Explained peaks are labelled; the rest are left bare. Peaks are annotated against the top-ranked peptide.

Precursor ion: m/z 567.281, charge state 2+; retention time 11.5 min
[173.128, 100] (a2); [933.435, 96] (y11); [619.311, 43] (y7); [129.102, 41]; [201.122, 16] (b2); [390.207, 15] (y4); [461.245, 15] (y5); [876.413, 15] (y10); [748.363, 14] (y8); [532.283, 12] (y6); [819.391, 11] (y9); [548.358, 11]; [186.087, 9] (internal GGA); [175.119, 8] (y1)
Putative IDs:
#1 SLGGAESAASAGR 99%
Modifications: none; Monoisotopic mass: 1132.5473 Da; From protein: Cdc48-dependent protein degradation adaptor protein (Shp1), putative (AFUA_5G03610, Q4WEN2); Neutral mass: 1132.547 Da

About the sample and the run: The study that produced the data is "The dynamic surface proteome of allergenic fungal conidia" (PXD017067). Enzymatic digestion was performed using trypsin. Data acquired on Q Exactive.